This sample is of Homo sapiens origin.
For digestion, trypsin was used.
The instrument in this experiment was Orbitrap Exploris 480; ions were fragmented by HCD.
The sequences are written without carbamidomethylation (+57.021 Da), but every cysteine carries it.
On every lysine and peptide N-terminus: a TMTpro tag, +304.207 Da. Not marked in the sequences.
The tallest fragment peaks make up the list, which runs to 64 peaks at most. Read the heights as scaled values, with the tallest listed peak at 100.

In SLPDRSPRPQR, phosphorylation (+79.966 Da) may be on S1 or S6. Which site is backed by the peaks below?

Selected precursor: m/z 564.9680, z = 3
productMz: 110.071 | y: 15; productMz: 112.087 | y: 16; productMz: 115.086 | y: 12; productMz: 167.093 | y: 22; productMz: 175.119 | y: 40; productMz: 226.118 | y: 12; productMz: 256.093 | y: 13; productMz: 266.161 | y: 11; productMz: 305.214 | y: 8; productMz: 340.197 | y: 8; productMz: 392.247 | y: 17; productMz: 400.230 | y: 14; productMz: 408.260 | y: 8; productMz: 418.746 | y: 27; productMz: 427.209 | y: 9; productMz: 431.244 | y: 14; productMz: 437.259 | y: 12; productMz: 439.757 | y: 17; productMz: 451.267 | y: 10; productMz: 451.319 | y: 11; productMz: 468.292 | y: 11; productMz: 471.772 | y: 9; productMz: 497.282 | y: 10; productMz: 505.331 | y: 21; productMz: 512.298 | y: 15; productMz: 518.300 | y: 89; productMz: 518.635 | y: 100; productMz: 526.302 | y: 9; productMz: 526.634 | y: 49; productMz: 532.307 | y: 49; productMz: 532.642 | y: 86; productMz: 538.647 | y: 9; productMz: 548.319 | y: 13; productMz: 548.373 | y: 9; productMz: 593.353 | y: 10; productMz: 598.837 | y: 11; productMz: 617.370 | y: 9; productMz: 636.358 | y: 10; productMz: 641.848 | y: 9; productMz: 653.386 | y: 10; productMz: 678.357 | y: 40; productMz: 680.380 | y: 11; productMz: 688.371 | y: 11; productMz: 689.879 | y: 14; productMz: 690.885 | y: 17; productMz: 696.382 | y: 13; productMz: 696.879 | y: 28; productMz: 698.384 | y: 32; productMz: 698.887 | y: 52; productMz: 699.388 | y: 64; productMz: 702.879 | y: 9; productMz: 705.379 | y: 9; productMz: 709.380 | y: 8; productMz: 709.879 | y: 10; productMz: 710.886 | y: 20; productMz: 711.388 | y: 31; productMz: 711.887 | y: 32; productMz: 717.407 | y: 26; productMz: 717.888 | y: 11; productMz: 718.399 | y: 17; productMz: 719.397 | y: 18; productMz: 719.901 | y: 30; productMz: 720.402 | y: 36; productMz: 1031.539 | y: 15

A fit to b1 at 392.247, b2 at 505.331 and b4 at 717.407 is obtained with S6 and not with S1. The site is S6, and the peptide is written SLPDRS(+79.97)PRPQR.

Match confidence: 0.99
Peaks accounted for:
| m/z | ion |
|---|---|
| 532.642 | parent-H3PO4+++ M+1 |
| 532.307 | parent-H3PO4+++ |
| 175.119 | y1 |
| 717.407 | b4 |
| 505.331 | b2 |
| 439.757 | y7-H3PO4++ |
| 392.247 | b1 |
| 112.087 | immonium R-NH3 |
| 400.230 | y3 |
| 437.259 | b5++ |
| 636.358 | y5-NH3 |
| 653.386 | y5 |
| 471.772 | b6-H3PO4++ |
| 305.214 | intact tag |